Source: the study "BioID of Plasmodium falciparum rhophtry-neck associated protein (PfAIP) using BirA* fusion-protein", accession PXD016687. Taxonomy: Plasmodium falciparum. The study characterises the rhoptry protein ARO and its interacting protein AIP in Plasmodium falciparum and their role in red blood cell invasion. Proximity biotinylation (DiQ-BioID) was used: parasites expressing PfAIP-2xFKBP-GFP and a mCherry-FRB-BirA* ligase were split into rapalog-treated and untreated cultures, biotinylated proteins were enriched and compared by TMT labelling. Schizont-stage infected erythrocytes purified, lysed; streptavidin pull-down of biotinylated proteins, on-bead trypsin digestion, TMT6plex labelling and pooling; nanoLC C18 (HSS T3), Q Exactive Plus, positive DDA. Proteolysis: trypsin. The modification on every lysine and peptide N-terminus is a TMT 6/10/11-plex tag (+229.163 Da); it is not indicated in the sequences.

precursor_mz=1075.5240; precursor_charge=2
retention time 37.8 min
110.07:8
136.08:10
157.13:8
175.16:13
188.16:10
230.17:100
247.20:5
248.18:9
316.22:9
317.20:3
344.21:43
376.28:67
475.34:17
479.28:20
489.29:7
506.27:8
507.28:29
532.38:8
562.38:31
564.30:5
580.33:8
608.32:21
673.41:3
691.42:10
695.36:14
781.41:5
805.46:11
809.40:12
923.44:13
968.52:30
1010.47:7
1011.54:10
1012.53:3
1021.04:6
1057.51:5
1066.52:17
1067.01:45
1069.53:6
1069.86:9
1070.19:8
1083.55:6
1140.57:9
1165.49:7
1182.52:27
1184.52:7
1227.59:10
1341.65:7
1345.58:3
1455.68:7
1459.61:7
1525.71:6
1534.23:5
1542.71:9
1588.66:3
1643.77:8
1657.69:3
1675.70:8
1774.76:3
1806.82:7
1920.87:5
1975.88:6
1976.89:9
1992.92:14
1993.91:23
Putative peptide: NYTSNNSGDYNESVK, confident, 99%
Mods: only the fixed ones
Formula: C85[13C]8H142N22[15N]2O34
Calculated mass: 2149.0329 Da
Precursor mass error: +0.2 ppm
Explained intensity: 76%
Organism: Plasmodium falciparum
Observed mass: 2149.033 Da
Assignments: 136.08 (immonium Y), 230.17 (whole tag), 316.22 (a1), 344.21 (b1), 376.28 (y1), 475.34 (y2), 479.28 (a2), 507.28 (b2), 562.38 (y3), 580.33 (a3), 608.32 (b3), 673.41 (y4-H2O), 691.42 (y4), 695.36 (b4), 805.46 (y5), 809.40 (b5), 923.44 (b6), 968.52 (y6), 1010.47 (b7), 1066.52 (prec-H2O(2+)), 1067.01 (prec-NH3(2+)), 1083.55 (y7), 1140.57 (y8), 1165.49 (b9-NH3), 1182.52 (b9), 1227.59 (y9), 1341.65 (y10), 1345.58 (b10), 1455.68 (y11), 1459.61 (b11), 1525.71 (y12-NH3), 1542.71 (y12), 1588.66 (b12), 1643.77 (y13), 1657.69 (b13-H2O), 1675.70 (b13), 1774.76 (b14), 1806.82 (y14)